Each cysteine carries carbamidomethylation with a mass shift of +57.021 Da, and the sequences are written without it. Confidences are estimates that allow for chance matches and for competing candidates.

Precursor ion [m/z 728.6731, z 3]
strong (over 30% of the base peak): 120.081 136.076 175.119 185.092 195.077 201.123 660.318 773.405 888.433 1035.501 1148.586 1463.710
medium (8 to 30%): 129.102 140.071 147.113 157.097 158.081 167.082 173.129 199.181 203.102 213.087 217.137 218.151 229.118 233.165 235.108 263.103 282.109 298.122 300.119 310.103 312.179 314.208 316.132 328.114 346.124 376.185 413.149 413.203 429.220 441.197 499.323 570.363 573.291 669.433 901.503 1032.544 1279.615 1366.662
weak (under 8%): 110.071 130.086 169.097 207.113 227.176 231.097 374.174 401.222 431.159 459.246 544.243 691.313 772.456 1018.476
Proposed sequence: ETDLFDPSMLFDLSNFHR (confidence 99%)
Modifications: none
Elemental formula: C98H142N24O31S
Calculated mass: 2182.9994 Da
Precursor error: -0.9 ppm
Explained intensity: 72%
Cleavages seen: 14 of 17
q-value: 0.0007
Measured neutral mass: 2182.997 Da
Stretches of unproven order: E1-T2, L4-D6
Identified fragments: 175.119 [y(1)] | 312.179 [y(2)] | 459.246 [y(3)] | 573.291 [y(4)] | 660.318 [y(5)] | 773.405 [y(6)] | 888.433 [y(7)] | 1035.501 [y(8)] | 1148.586 [y(9)] | 1279.615 [y(10)] | 1366.662 [y(11)] | 1463.710 [y(12)] | 231.097 [b(2)] | 346.124 [b(3)] | 1018.476 [y(8)-NH3] | 213.087 [b(2)-H2O] | 328.114 [b(3)-H2O] | 441.197 [b(4)-H2O] | 203.102 [a(2)] | 157.097 [internal-PS-CO] | 167.082 [internal-PS-H2O] | 173.129 [internal-LS-CO] | 185.092 [internal-PS] | 201.123 [internal-LS] | 229.118 [internal-DL] | 235.108 [internal-FD-CO] | 263.103 [internal-FD] | 282.109 [internal-DPS-H2O] | 298.122 [internal-PSM-H2O] | 300.119 [internal-DPS] | 316.132 [internal-PSM] | 376.185 [internal-DLF] | 429.220 [internal-PSML] | 431.159 [internal-DPSM] | 691.313 [internal-PSMLFD] | 110.071 [Imm-H] | 120.081 [Imm-F]

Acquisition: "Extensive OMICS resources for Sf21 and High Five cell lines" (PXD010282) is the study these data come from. The study covers Spodoptera frugiperda and Trichoplusia ni. Sample details: strain: Sf21; material: cells; extract: tryptic peptides, high pH reversed-phase prefractionated; method: MaxQuant Andromeda peak list, HCD FTMS. The proteins underwent trypsin digestion. Peaks come from MaxQuant's processed lists, in which most multiply charged fragments are given as 1+.